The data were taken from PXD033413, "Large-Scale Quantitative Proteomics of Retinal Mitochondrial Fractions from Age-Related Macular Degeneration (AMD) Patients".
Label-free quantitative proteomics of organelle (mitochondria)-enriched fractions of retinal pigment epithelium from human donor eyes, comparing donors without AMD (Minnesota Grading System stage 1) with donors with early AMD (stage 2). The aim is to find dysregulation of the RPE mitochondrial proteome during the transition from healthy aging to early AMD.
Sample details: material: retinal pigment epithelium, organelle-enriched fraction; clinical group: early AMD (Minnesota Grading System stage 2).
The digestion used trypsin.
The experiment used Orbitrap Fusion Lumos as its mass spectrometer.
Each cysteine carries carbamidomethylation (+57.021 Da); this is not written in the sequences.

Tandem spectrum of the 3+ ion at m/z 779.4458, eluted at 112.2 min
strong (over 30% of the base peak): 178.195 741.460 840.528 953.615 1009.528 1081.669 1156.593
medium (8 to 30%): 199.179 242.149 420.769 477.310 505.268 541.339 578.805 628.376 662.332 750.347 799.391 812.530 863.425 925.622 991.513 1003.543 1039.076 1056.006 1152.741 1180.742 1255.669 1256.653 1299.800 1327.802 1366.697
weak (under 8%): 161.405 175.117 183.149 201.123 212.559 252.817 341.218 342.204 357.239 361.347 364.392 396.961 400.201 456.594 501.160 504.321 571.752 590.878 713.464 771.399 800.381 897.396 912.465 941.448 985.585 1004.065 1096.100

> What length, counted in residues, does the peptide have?
Length: 21 residues.

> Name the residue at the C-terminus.
Lysine (K)

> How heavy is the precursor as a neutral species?
2335.316 Da [(m/z − 1.00728) × 3].

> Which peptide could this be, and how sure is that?
* RLLTSGIVIQVFPLHDSEALK (99%)

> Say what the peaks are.
242.149  int. IQ
341.218  int. VIQ
400.201  y7^2
420.769  b8^2
477.310  b9^2
505.268  y9^2
541.339  b10^2
578.805  y10^2
590.878  b11^2
628.376  b6
662.332  y6
713.464  a7
741.460  b7
799.391  y7
812.530  a8
840.528  b8
912.465  y8
925.622  a9
953.615  b9
991.513  y9-H2O
1003.543  b18^2
1009.528  y9
1039.076  b19^2
1081.669  b10
1152.741  a11
1156.593  y10
1180.742  b11
1255.669  y11
1327.802  b12
1366.697  y12-NH3

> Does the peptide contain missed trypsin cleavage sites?
Missed after R1; count 1.